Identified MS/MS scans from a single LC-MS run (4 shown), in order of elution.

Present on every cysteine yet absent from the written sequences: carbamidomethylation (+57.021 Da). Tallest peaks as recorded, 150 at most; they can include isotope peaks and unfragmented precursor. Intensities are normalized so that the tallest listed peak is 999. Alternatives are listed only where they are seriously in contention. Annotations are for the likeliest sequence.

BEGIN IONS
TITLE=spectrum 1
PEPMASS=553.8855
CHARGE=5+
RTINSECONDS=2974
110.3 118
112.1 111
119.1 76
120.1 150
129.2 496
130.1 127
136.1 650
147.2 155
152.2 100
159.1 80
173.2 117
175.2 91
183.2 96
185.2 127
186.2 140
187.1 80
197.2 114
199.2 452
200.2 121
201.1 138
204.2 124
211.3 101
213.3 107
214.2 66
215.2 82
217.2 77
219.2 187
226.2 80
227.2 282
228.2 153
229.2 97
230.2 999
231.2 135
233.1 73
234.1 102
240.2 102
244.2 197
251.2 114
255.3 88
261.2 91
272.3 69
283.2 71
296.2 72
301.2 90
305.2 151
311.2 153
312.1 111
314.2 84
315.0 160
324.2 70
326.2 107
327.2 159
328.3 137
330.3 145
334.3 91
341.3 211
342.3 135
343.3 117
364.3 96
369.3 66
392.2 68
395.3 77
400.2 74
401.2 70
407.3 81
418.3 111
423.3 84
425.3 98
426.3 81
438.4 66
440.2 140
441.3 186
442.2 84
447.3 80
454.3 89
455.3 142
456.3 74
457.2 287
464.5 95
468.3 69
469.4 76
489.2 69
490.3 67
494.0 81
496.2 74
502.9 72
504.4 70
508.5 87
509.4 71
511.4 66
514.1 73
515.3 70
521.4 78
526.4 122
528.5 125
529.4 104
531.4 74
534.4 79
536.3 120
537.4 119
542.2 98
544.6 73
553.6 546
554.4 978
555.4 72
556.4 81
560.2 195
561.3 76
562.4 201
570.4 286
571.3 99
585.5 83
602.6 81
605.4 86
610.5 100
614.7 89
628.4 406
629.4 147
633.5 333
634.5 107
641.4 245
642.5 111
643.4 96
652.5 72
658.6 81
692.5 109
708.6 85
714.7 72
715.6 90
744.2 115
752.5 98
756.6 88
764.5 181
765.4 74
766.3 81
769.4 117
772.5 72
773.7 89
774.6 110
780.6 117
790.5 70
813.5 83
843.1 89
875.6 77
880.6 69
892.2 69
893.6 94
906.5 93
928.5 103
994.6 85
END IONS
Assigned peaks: 147.2 = y1; 204.2 = y2; 305.2 = y3; 418.3 = y4; 531.4 = y5; 628.4 = y6; 756.6 = y7; 813.5 = y8; 928.5 = y9; 892.2 = y16++; 311.2 = b2; 129.2 = y1-H2O; 400.2 = y4-H2O; 283.2 = a2; 610.5 = b10++ or y6-H2O; 110.3 = imm. H; 136.1 = imm. Y; 629.4 = y6 M+1
Best match: YM(ox)PESMDIVHYVDKLDGKPLLTGK
Estimated confidence: 0.85
Other possibilities: YMPESM(ox)DIVHYVDKLDGKPLLTGK (prob. 0.10)
The fragments leave the site open.
Formula: C124H197N29O38S2 | Order not fixed by the main ion series: Y1-M2, P3-I8, V9-L15

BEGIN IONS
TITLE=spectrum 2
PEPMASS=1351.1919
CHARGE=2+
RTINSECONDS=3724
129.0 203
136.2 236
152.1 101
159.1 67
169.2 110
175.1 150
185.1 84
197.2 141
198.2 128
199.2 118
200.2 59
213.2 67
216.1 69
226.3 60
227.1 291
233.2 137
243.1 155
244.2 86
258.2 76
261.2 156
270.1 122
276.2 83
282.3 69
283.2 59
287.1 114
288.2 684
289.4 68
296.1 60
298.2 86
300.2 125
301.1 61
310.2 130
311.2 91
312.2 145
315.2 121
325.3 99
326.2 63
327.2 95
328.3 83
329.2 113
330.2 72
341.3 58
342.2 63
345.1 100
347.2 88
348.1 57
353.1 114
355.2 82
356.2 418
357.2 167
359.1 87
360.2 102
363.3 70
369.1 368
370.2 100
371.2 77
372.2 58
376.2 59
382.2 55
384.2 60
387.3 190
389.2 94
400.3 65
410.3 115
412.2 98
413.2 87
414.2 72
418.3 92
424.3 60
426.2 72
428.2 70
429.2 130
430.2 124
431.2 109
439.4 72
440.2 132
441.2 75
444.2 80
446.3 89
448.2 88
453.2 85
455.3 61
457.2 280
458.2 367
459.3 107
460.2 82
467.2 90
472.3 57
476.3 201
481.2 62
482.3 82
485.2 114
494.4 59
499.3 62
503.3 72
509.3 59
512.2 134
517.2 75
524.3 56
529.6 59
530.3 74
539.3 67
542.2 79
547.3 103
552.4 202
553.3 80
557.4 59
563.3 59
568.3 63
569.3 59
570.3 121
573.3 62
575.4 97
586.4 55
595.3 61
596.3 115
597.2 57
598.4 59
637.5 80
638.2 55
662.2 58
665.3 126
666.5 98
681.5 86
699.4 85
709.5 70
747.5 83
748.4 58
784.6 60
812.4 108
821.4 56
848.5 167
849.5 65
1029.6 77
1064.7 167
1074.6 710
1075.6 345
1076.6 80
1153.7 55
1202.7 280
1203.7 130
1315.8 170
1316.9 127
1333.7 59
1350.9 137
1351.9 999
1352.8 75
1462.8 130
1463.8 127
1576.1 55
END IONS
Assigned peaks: 175.1 = y1; 288.2 = y2; 563.3 = y4; 747.5 = y6; 848.5 = y7; 1074.6 = y9; 1202.7 = y10; 1315.8 = y11; 1462.8 = y12; 1576.1 = y13; 261.2 = b2; 476.3 = b5; 575.4 = b6; 243.1 = b2-H2O; 300.2 = b3-H2O; 387.3 = b4-H2O; 458.2 = b5-H2O; 557.4 = b6-H2O; 233.2 = a2; 448.2 = a5; 459.3 = b5-H2O M+1; 849.5 = y7 M+1; 1075.6 = y9 M+1; 1203.7 = y10 M+1; 1316.9 = y11 M+1; 1463.8 = y12 M+1
Best match: EMGSAVPEEPVLFIKPETALCDLR
Estimated confidence: 0.90
Other possibilities: none
Formula: C119H193N29O38S2 | Order not fixed by the main ion series: E1-M2, G3-A5, P7-V11, P16-E17, A19-L20, C21-D22

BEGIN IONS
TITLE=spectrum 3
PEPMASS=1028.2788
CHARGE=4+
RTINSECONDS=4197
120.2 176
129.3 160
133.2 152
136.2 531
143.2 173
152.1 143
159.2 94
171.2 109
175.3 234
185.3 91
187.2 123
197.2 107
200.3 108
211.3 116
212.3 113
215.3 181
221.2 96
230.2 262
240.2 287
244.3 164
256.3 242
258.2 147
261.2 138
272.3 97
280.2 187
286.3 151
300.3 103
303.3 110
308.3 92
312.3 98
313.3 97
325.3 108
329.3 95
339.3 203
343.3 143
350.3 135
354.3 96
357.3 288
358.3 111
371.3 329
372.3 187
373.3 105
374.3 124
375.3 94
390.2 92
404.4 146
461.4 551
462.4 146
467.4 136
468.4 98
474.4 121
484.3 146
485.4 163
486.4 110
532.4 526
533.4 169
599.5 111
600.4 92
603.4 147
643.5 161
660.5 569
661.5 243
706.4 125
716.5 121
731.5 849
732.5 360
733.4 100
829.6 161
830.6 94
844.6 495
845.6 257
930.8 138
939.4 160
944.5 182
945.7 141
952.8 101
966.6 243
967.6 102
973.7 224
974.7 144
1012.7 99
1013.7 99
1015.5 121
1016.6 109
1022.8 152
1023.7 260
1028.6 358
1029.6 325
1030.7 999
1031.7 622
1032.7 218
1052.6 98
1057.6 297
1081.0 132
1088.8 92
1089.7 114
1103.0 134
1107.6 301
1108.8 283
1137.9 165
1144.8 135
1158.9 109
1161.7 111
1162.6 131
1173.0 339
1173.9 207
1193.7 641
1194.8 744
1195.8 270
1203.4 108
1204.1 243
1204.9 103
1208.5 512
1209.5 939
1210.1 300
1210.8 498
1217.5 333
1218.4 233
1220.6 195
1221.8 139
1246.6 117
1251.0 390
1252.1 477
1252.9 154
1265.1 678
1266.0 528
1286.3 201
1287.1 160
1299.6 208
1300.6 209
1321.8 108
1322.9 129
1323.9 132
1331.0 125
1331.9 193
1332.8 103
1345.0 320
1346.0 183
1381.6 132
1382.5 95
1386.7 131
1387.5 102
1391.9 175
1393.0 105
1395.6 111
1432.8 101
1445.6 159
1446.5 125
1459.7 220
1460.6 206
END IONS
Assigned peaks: 175.3 = y1; 303.3 = y2; 404.4 = y3; 461.4 = y4; 532.4 = y5; 660.5 = y6; 731.5 = y7; 844.6 = y8; 973.7 = y9; 1030.7 = y10; 1193.7 = y11; 1321.8 = y12; 1323.9 = y24++; 1209.5 = y32+++; 1252.1 = y33+++; 143.2 = b2; 256.3 = b3; 357.3 = b4; 485.4 = b5; 1173.0 = b21++; 1208.5 = b22++; 1265.1 = b23++; 1345.0 = b24++; 1395.6 = b25++; 1217.5 = b33+++; 286.3 = y2-NH3; 339.3 = b4-H2O; 467.4 = b5-H2O; 136.2 = imm. Y; 159.2 = imm. W; 462.4 = y4 M+1; 533.4 = y5 M+1; 661.5 = y6 M+1; 732.5 = y7 M+1; 845.6 = y8 M+1; 974.7 = y9 M+1; 1031.7 = y10 M+1
Best match: AALTQPLNALREWAANRPELQALCTQYGELAQAGTQR
Estimated confidence: 0.99
Other possibilities: none
Formula: C177H285N55O56S | Order not fixed by the main ion series: P6-W13, A14-Q21

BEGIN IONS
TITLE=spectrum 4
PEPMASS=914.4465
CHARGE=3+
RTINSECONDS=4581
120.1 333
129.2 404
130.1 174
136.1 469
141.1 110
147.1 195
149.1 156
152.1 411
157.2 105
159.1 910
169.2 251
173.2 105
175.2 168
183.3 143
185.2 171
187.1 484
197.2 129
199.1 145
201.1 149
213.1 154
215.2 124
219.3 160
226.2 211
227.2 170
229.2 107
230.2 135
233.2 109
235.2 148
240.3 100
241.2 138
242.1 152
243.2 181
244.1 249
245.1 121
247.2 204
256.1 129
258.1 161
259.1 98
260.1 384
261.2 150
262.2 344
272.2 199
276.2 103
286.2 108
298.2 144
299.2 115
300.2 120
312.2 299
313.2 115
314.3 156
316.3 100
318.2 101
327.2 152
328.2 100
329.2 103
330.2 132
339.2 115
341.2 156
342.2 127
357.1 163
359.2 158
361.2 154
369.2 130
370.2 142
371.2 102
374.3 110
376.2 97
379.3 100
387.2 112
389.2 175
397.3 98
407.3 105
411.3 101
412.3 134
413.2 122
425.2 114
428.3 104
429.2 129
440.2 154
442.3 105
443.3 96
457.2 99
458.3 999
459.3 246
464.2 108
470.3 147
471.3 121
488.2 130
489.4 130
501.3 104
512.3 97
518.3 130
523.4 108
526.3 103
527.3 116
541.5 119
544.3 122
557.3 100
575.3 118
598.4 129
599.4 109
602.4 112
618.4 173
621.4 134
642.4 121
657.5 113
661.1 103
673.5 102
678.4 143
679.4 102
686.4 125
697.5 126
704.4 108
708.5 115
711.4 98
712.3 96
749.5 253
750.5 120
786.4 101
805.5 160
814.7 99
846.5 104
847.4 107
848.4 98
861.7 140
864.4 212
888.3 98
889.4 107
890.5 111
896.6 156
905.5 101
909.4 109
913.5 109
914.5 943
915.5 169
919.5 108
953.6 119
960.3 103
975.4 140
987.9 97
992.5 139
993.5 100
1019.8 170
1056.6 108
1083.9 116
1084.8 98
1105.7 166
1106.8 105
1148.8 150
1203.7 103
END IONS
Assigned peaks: 147.1 = y1; 262.2 = y2; 361.2 = y3; 458.3 = y4; 621.4 = y5; 678.4 = y6; 749.5 = y7; 864.4 = y8; 992.5 = y9; 861.7 = y15++; 1019.8 = y18++; 1148.8 = y20++; 187.1 = b2; 318.2 = b3; 704.4 = b6; 129.2 = y1-H2O; 244.1 = y2-H2O; 440.2 = y4-H2O; 429.2 = b4-NH3; 557.3 = b5-H2O; 159.1 = a2; 120.1 = imm. F; 136.1 = imm. Y; 459.3 = y4 M+1; 750.5 = y7 M+1; 993.5 = y9 M+1
Best match: SVMQEETQSFLDKLIQDAGYPVDK
Estimated confidence: 0.99
Other possibilities: none
Formula: C120H189N29O42S | Order not fixed by the main ion series: S1-V2, T7-S9, F10-I15

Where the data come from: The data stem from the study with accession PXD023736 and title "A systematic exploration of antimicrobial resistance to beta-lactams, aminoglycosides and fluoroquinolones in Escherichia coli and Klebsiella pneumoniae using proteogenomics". Sample from Escherichia coli. Overnight Mueller-Hinton II broth cultures pelleted; lysis in deoxycholate buffer with heat and sonication, reduction, alkylation, acetone precipitation, trypsin digestion; nano-LC C18 90-min gradient, Orbitrap Fusion Lumos DDA, HCD with ion trap MS/MS. Sample details: material: cell pellet; medium: Mueller-Hinton II broth; time: overnight culture. Proteolysis was carried out with trypsin. Instrument: Orbitrap Fusion Lumos; fragmentation: HCD. Low-resolution MS/MS; allow 0.5 m/z on fragment masses.